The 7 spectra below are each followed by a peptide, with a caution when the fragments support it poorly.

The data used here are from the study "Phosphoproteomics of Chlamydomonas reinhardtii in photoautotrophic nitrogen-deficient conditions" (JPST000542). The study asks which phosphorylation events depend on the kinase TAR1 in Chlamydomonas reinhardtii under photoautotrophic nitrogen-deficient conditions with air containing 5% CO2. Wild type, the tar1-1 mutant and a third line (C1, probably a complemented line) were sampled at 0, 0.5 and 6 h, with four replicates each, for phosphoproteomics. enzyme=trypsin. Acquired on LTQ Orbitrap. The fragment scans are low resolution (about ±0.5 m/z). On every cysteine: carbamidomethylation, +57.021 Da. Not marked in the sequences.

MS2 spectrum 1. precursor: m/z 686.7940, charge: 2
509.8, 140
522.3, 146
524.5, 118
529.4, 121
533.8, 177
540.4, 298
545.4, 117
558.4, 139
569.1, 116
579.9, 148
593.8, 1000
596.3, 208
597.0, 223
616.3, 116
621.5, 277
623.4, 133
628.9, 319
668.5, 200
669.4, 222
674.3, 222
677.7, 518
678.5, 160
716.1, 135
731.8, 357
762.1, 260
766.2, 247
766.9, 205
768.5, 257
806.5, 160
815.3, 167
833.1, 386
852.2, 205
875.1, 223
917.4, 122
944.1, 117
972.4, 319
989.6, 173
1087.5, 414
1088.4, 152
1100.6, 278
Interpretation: SVVDGM[Oxidation]DIS[Phospho]PTR
Certainty: high, 90%
Competing matches: SVVDGM[Oxidation]DISPT[Phospho]R (very low, 10%)
Modifications: oxidation on M6 and phosphorylation on S9; Theoretical neutral mass: 1371.5741 Da; Explained intensity: 40%
Annotation (best match): 522.3 y4-H2O, 540.4 y4, 593.8 y10(2+), 677.7 prec-H2O(2+), 768.5 y6, 815.3 b8-H2O, 972.4 y8, 989.6 y9-H3PO4, 1087.5 y9, 1088.4 y9 13C, 1100.6 b11-H3PO4

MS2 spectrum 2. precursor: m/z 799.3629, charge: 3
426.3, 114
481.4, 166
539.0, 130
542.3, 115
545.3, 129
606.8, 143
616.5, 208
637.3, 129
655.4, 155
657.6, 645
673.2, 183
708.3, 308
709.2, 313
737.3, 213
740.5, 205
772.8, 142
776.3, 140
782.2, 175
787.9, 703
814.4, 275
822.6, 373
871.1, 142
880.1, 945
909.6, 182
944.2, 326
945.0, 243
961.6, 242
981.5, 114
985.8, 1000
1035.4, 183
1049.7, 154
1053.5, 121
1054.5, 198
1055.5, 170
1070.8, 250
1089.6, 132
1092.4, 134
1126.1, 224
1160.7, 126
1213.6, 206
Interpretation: ASGLT[Phospho]QDVEAIAAQFNDETAHK
Certainty: low, 55%
Competing matches: AS[Phospho]GLTQDVEAIAAQFNDETAHK (low, 45%)
Annotation (best match): 481.4 y8(2+), 545.3 y9(2+), 616.5 y11(2+), 655.4 b7-H3PO4, 657.6 y18-H3PO4(3+), 673.2 y12(2+), 708.3 y13(2+), 772.8 y14(2+), 814.4 y7, 822.6 y15(2+), 871.1 y16-H2O(2+), 880.1 y16(2+), 944.2 y17(2+), 961.6 y8, 981.5 b9, 985.8 y18-H3PO4(2+), 1035.4 b10-NH3, 1070.8 y20-H3PO4(2+), 1089.6 y9, 1160.7 y10

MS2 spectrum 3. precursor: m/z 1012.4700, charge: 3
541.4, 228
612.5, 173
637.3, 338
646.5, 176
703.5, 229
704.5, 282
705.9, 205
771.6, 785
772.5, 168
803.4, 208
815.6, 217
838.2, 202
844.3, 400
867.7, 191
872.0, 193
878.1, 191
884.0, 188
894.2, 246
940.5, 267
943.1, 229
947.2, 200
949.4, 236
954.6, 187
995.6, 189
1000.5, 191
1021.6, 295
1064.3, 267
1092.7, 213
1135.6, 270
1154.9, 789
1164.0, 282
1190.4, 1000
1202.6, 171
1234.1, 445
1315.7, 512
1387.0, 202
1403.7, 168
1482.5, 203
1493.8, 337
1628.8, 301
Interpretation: TPPPGASASPAAAATSASTSAQADQLASS[Phospho]LDR
Certainty: very low, 30%
Competing matches: TPPPGASASPAAAATSASTSAQADQLAS[Phospho]SLDR (very low, 25%)
Annotation (best match): 815.6 y15(2+), 894.2 y17(2+), 1135.6 y23(2+), 1154.9 b26(2+), 1190.4 b27(2+), 1493.8 b18

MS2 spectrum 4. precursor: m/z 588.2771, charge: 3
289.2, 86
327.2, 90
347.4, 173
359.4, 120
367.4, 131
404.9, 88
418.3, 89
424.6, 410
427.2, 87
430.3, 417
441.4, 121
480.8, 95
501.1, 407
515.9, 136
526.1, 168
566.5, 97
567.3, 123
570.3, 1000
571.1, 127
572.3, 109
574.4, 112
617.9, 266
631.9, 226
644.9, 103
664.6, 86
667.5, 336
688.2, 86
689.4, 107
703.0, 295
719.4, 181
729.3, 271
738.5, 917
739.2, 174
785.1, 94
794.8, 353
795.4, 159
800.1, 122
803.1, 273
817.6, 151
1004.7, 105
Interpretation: QSS[Phospho]YSGLLQM[Oxidation]AAAALR
Certainty: very low, 30%
Competing matches: QSSYS[Phospho]GLLQM[Oxidation]AAAALR (very low, 30%); QS[Phospho]SYSGLLQM[Oxidation]AAAALR (very low, 25%); QSSY[Phospho]SGLLQM[Oxidation]AAAALR (very low, 15%)
Annotation (best match): 359.4 y3, 424.6 y8(2+), 430.3 y4, 480.8 y9(2+), 501.1 y5, 631.9 b11(2+), 667.5 b12(2+), 689.4 b14-H3PO4(2+), 703.0 b13(2+), 719.4 y7, 729.3 b14-H2O(2+), 738.5 b14(2+), 794.8 b15(2+), 803.1 b7

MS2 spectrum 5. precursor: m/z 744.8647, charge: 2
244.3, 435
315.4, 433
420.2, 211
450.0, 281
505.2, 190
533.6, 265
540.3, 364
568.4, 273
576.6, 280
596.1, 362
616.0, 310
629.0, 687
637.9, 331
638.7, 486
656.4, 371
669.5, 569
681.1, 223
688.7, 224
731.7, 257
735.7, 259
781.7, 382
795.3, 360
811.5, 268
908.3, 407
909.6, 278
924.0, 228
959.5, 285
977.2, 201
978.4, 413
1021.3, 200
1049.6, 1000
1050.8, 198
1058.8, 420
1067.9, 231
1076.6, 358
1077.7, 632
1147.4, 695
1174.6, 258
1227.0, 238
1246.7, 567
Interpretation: TLS[Phospho]RGSILS[Phospho]VAPK
Certainty: low, 55%
Competing matches: TLSRGS[Phospho]ILS[Phospho]VAPK (very low, 30%); T[Phospho]LSRGSILS[Phospho]VAPK (very low, 10%)
Annotation (best match): 244.3 y2, 315.4 y3, 637.9 y11(2+), 735.7 prec-H2O(2+), 795.3 b7, 908.3 b8, 1076.6 b10-H3PO4, 1174.6 b10

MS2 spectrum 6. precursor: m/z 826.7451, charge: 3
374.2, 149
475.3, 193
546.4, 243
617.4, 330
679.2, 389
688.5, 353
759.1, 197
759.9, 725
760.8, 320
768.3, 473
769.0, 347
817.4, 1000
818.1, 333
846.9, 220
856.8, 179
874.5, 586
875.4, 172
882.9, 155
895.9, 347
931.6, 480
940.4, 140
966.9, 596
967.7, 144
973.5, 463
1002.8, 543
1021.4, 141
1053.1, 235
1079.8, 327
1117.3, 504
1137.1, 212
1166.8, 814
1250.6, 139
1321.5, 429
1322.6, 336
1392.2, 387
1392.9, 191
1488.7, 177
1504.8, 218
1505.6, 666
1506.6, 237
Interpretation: IGAPVGSTGSLGQLGS[Phospho]DAAAAAATAGVK
Certainty: low, 50%
Competing matches: IGAPVGS[Phospho]TGSLGQLGSDAAAAAATAGVK (very low, 15%); IGAPVGSTGS[Phospho]LGQLGSDAAAAAATAGVK (very low, 15%); IGAPVGST[Phospho]GSLGQLGSDAAAAAATAGVK (very low, 10%)
Annotation (best match): 374.2 y4, 475.3 y5, 546.4 y6, 617.4 y7, 688.5 y8, 846.9 b20-H3PO4(2+), 882.9 b21-H3PO4(2+), 895.9 b20(2+), 931.6 b21(2+), 966.9 b22(2+), 1002.8 b23(2+), 1021.4 y23(2+) or y24-H3PO4(2+), 1053.1 b24(2+), 1079.8 b25-H2O(2+), 1117.3 b26(2+), 1166.8 b27(2+)

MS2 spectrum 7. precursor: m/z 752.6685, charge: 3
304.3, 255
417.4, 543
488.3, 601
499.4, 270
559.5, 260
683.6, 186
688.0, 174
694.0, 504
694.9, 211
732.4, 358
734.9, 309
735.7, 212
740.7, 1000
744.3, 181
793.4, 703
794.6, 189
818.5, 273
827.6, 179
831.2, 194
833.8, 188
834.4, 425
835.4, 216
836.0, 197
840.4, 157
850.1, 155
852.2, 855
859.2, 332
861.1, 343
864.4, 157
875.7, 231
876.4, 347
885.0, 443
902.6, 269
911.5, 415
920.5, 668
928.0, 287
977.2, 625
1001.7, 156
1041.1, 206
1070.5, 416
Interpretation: VDS[Phospho]ASGPGTPSGAGGGGASFAALER
Certainty: very low, 30%
Competing matches: VDSASGPGT[Phospho]PSGAGGGGASFAALER (very low, 30%); VDSAS[Phospho]GPGTPSGAGGGGASFAALER (very low, 20%)
Annotation (best match): 304.3 y2, 417.4 y3, 488.3 y4, 499.4 b6-H3PO4, 559.5 y5, 683.6 b18-H3PO4(2+), 688.0 b17-H2O(2+), 732.4 b18(2+), 793.4 y7, 794.6 y7 13C, 834.4 b9-H2O, 835.4 b9-H2O 13C, 836.0 b21-H3PO4(2+), 840.4 b20-H2O(2+), 852.2 b9, 859.2 y20(2+), 864.4 y8, 885.0 b21(2+), 902.6 y21(2+), 911.5 b22-H2O(2+), 920.5 b22(2+), 928.0 b23-H3PO4(2+), 977.2 b23(2+)